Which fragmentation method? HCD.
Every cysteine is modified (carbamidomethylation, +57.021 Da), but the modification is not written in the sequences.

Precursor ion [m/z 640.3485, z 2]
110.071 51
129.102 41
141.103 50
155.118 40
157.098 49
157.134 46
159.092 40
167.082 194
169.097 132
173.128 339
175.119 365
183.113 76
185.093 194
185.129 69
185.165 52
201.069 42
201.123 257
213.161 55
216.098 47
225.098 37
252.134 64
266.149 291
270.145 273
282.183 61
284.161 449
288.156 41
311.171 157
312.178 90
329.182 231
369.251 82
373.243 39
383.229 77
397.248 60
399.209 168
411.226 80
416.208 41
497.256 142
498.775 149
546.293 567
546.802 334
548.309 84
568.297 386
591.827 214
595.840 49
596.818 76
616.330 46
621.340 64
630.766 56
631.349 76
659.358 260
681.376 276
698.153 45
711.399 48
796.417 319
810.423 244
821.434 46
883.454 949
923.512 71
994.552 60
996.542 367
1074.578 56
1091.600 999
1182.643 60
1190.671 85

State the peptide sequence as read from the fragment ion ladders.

The neutral mass is 1278.682 Da for the 2+ precursor at m/z 640.3485.

y-ion series, C-terminus onward, starting at 19.018 (water plus a proton):
y1 175.119: +156.101 = R
y2 312.178: +137.059 = H
y3 399.209: +87.031 = S
y5 659.358: +260.149 = maybe F + L/I; order not shown
y6 796.417: +137.059 = H
y7 883.454: +87.037 = S
y8 996.542: +113.088 = L/I
y10 1182.643: +186.101 = maybe S + V; order not shown
From the last y ion to the whole peptide (MH+): 97.05 = P

b ladder (N-terminus first), start = proton (1.007):
b2 185.093: +184.086 = maybe P + S; order not shown
b3 284.161: +99.068 = V
b4 397.248: +113.087 = L/I
b6 621.340: +224.092 = maybe H + S; order not shown

Joining the ladders at b 185.093 and y 1182.643: 87.04 = S

Reading, N- to C-terminus: PSVLSH[gap 260.149]SHR (unresolved stretches are given as masses). Leu and Ile weigh the same, so both are written L.

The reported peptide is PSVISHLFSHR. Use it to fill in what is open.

LF accounts for the 260.149 gap (calc. 260.152).
Calculated mass 1278.683 Da; observed 1278.682 Da.

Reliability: confident, 99%
Assigned peaks: 175.12: y1, 312.18: y2, 399.21: y3, 659.36: y5, 796.42: y6, 883.45: y7, 996.54: y8, 498.78: y8^2+, 548.31: y9^2+, 1182.64: y10, 591.83: y10^2+, 185.09: b2, 284.16: b3, 397.25: b4, 621.34: b6, 311.17: b6^2+, 167.08: b2-H2O, 266.15: b3-H2O, 157.10: a2, 369.25: a4, 631.35: precursor-H2O^2+, 173.13: int(IS-CO), 183.11: int(IS-H2O), 185.17: int(VI-CO), 201.12: int(IS), 213.16: int(VI), 225.10: int(SH), 110.07: immonium H